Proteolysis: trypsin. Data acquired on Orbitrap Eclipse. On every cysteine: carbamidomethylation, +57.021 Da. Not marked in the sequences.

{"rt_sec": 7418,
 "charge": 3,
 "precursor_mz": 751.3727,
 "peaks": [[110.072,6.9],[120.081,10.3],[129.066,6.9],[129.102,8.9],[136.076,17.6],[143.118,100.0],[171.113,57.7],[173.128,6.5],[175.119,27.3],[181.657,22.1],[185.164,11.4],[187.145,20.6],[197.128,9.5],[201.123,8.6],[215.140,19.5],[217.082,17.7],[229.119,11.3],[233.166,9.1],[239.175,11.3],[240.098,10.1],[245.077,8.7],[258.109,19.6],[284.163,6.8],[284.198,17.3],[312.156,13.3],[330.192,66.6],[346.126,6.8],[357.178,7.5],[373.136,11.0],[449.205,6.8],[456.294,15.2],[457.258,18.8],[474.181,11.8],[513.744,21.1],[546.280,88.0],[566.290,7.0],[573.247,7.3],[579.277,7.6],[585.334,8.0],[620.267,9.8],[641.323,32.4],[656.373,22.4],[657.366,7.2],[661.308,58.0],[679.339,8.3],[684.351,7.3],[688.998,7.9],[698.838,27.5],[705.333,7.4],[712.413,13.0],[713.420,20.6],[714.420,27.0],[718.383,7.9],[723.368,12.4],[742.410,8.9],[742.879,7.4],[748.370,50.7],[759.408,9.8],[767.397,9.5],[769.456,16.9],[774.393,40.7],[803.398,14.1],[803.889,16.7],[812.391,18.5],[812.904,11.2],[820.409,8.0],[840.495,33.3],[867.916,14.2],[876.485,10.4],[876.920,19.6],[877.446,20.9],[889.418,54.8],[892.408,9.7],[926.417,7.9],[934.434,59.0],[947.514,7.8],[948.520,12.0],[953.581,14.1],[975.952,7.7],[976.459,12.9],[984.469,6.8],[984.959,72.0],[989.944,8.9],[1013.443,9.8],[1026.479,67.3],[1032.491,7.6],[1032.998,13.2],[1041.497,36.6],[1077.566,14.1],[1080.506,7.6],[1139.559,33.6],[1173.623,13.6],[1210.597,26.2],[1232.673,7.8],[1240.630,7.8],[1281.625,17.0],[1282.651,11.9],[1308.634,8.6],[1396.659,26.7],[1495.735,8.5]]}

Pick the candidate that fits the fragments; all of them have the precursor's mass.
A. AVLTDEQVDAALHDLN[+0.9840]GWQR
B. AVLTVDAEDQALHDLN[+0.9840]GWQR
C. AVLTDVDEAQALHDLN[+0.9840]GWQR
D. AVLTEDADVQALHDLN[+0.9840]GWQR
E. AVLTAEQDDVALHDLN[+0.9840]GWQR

A = AVLTDEQVDAALHDLN[+0.9840]GWQR. Matched b and y ion counts: 22 for A, 14 for B, 15 for C, 15 for D and 15 for E.

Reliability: 99%
Interpreted peaks:
a2: 143.12
y4: 546.28
y17 2+: 984.96
y8: 1026.48
y16 2+: 934.43
y5: 661.31
b2: 171.11
y7: 889.42
y13 2+: 748.37
y6: 774.39
y18 2+: 1041.50
y9: 1139.56
y11 2+: 641.32
y12 2+: 698.84
y1: 175.12
y12: 1396.66
y10: 1210.60
y8 2+: 513.74
internal LT-CO: 187.15
internal EQ: 258.11
y15 2+: 876.92
internal LT: 215.14
y14 2+: 812.39
internal TD: 217.08
b3: 284.20
y11: 1281.63
y14-NH3 2+: 803.89
y15-H2O 2+: 867.92
y14-H2O 2+: 803.40
y18-NH3 2+: 1033.00
y17-H2O 2+ isotope: 976.46
internal TDEQ: 474.18
internal DL: 229.12
internal DEQ: 373.14
internal EQ-H2O: 240.10
internal LT-H2O: 197.13
internal DE: 245.08
internal DL-CO: 201.12
y13: 1495.74
y17-H2O 2+: 975.95
y18-H2O 2+: 1032.49
internal EQV: 357.18
Imm-H: 110.07
internal TDE: 346.13